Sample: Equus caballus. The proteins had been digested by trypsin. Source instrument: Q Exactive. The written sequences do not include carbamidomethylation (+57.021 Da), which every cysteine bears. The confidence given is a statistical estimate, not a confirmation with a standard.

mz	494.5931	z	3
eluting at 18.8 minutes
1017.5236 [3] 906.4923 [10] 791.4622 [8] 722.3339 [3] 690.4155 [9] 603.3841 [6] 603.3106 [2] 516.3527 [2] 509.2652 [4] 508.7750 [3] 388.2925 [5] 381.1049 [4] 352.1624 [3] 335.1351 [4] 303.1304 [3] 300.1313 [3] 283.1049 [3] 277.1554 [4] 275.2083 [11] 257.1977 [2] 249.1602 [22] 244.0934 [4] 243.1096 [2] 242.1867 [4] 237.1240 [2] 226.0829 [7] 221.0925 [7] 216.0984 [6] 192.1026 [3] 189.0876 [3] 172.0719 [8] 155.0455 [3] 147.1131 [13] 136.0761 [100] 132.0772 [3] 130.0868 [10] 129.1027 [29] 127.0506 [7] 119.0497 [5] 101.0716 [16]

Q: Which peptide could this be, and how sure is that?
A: IYGNQDTSSQLKK [0.99]

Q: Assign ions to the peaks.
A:
ion	m/z
y1 +K	147.1131
y2 +K	275.2083
y3 +L	388.2925
y4 +Q	516.3527
y5 +S	603.3841
y6 +S	690.4155
y7 +T	791.4622
y8 +D	906.4923
y11²⁺ +GNQ	603.3106
b2 +IY	277.1554
y1-H2O	129.1027
y1-NH3	130.0868
y2-H2O	257.1977
y9-NH3	1017.5236
y9-H2O²⁺	508.7750
y9-NH3²⁺	509.2652
a2	249.1602
int(GN)	172.0719
int(TS)	189.0876
int(SQ)	216.0984
int(YG)	221.0925
int(LK)	242.1867
int(NQ)	243.1096
int(QD)	244.0934
int(GNQ)	300.1313
int(SSQ)	303.1304
int(YGN)	335.1351
imm Q	101.0716
imm Y	136.0761

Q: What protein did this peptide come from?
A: Inter-alpha-trypsin inhibitor heavy chain 2 (ITIH2, F7DAF6), residues 476 to 488.

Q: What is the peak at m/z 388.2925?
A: The annotation at m/z 388.2925 is y3, which stands for the last 3 residues (LKK), charge 1+.

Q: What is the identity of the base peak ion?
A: m/z 136.0761 is identified as imm Y, representing the immonium ion of tyrosine.

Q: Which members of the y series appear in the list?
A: y1, y2, y3, y4, y5, y6, y7, y8 and y11.